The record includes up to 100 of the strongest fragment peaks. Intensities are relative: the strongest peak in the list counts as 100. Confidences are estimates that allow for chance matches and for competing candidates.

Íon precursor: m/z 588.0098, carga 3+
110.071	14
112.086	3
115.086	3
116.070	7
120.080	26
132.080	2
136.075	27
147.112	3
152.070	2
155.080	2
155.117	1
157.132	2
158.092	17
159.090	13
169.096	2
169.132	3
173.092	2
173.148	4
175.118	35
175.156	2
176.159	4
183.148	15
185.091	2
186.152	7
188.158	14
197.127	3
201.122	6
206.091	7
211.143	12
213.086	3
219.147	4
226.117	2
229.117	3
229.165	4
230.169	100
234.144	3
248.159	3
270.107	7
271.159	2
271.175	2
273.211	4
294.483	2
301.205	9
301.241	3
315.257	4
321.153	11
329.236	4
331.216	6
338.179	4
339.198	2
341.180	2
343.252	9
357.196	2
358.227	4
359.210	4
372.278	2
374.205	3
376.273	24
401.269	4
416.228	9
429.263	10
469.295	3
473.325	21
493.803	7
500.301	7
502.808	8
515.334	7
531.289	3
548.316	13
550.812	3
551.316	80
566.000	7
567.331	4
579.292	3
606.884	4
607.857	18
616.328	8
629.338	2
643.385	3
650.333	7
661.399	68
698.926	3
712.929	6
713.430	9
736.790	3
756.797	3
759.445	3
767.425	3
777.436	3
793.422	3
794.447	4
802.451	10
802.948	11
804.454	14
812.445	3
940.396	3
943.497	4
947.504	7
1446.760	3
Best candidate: (tmt)-AGAAEK(tmt)DLPLYR [very high]
Modified residues: a TMT 6/10/11-plex tag on the N-terminus and a TMT 6/10/11-plex tag on K6; Calculated mass: 1761.0191 Da; Mass error: -6.5 ppm; Cleavages seen: 10 of 11; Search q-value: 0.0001; Source protein: Gamma-enolase (Eno2, P07323); Species: Rattus norvegicus
Peak annotations: 175.118 = y1+ +R, 338.179 = y2+ +Y, 548.316 = y4+ +PL, 661.399 = y5+ +L, 301.205 = b1+ +(tmt)-A, 358.227 = b2+ +G, 429.263 = b3+ +A, 500.301 = b4+ +A, 629.338 = b5+ +E, 493.803 = b6++ +K(tmt), 551.316 = b7++ +D, 607.857 = b8++ +L, 712.929 = b10++ +PL, 158.092 = y1-NH3+, 321.153 = y2-NH3+, 531.289 = y4-NH3+, 273.211 = a1+, 401.269 = a3+, 374.205 = int. PLY, 112.086 = immonium R-NH3, 136.075 = immonium Y, 230.169 = intact tag, 713.430 = b10++ isotope

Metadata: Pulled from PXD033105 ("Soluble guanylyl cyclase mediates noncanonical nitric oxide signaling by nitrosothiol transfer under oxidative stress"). The study covers Mus musculus and Rattus norvegicus. The study asks how soluble guanylyl cyclase (GC1) alpha subunit transfers nitrosothiols to other proteins (transnitrosation) under oxidative stress, including to oxidized thioredoxin 1 and RhoA. Cysteine S-nitrosation targets were identified by TMT-labelled quantitative proteomics with biotin-switch enrichment of modified peptides. Proteolysis: trypsin. The spectra were recorded on Q Exactive HF.